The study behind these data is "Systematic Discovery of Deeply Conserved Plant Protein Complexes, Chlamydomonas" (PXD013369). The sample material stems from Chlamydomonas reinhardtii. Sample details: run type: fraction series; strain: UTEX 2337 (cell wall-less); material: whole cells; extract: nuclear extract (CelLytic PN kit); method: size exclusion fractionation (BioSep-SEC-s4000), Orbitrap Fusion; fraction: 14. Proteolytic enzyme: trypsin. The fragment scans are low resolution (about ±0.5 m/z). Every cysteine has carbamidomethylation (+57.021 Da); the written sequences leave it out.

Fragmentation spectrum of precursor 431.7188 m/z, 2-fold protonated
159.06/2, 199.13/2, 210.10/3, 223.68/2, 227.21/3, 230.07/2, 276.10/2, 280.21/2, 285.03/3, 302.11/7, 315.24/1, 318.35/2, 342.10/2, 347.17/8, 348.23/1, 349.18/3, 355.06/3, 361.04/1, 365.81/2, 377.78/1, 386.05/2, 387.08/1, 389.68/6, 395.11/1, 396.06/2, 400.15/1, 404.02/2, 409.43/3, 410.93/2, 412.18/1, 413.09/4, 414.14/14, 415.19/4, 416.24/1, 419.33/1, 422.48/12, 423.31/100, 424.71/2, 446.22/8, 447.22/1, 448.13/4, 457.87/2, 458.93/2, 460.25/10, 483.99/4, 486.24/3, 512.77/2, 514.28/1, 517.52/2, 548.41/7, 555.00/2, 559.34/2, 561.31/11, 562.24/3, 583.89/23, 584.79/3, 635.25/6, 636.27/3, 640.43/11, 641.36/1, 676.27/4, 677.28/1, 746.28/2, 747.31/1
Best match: WDLVSDK (confidence 95%)
Mods: none; Theoretical neutral mass: 861.4232 Da; Share of listed intensity explained: 16%; Bond coverage: 4 of 6; Taxon: Chlamydomonas reinhardtii; Observed mass: 861.423 Da
Peaks accounted for:
159.06/2 = unknown, 199.13/2 = unknown, 210.10/3 = unknown, 223.68/2 = unknown, 227.21/3 = unknown, 230.07/2 = unknown, 276.10/2 = unknown, 280.21/2 = unknown, 285.03/3 = unknown, 302.11/7 = b2, 315.24/1 = unknown, 318.35/2 = unknown, 342.10/2 = unknown, 347.17/8 = unknown, 348.23/1 = unknown, 349.18/3 = y3, 355.06/3 = unknown, 361.04/1 = unknown, 365.81/2 = unknown, 377.78/1 = unknown, 386.05/2 = unknown, 387.08/1 = unknown, 389.68/6 = unknown, 395.11/1 = unknown, 396.06/2 = unknown, 400.15/1 = unknown, 404.02/2 = unknown, 409.43/3 = unknown, 410.93/2 = unknown, 412.18/1 = unknown, 413.09/4 = unknown, 414.14/14 = unknown, 415.19/4 = b3, 416.24/1 = b3 13C, 419.33/1 = unknown, 422.48/12 = parent-H2O^2+, 423.31/100 = unknown, 424.71/2 = unknown, 446.22/8 = unknown, 447.22/1 = unknown, 448.13/4 = y4, 457.87/2 = unknown, 458.93/2 = unknown, 460.25/10 = unknown, 483.99/4 = unknown, 486.24/3 = a4, 512.77/2 = unknown, 514.28/1 = unknown, 517.52/2 = unknown, 548.41/7 = unknown, 555.00/2 = unknown, 559.34/2 = unknown, 561.31/11 = y5, 562.24/3 = y5 13C, 583.89/23 = unknown, 584.79/3 = unknown, 635.25/6 = unknown, 636.27/3 = unknown, 640.43/11 = unknown, 641.36/1 = unknown, 676.27/4 = y6, 677.28/1 = y6 13C, 746.28/2 = unknown, 747.31/1 = unknown